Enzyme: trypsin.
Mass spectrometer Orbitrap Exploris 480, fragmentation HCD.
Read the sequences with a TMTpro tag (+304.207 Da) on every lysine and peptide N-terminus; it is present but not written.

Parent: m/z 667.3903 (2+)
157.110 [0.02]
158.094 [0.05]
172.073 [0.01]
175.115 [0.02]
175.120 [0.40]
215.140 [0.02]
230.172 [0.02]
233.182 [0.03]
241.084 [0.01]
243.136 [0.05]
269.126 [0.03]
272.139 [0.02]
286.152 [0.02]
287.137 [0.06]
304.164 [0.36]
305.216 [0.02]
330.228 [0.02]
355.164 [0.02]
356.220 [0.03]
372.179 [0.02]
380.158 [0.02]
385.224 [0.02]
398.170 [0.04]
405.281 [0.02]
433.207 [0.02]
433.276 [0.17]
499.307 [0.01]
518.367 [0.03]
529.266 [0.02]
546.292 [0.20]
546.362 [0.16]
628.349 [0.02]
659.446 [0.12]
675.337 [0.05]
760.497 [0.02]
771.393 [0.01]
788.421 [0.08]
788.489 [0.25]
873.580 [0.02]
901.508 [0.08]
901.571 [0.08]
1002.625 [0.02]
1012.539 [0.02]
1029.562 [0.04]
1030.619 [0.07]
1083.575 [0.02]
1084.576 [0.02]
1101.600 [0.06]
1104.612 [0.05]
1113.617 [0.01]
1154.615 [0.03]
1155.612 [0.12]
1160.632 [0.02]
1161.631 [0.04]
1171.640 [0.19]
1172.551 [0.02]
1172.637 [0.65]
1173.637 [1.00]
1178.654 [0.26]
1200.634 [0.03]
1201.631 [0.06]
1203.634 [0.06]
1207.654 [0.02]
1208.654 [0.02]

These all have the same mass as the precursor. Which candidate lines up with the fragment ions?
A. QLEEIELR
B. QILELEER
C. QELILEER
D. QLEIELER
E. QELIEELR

B, namely QILELEER. For the b and y ions, the match counts are 5 for A, 13 for B, 9 for C, 9 for D and 5 for E.

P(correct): 99%
Assignments: {"175.120": "y1", "304.164": "y2", "433.207": "y3", "546.292": "y4", "675.337": "y5", "788.421": "y6", "901.508": "y7", "433.276": "b1", "546.362": "b2", "659.446": "b3", "788.489": "b4", "901.571": "b5", "1030.619": "b6", "157.110": "y1-H2O", "158.094": "y1-NH3", "286.152": "y2-H2O", "287.137": "y2-NH3", "529.266": "y4-NH3", "771.393": "y6-NH3", "405.281": "a1", "518.367": "a2", "760.497": "a4", "873.580": "a5", "1002.625": "a6", "215.140": "LE-CO internal", "243.136": "LE internal", "356.220": "ILE internal", "372.179": "ELE internal", "305.216": "intact tag"}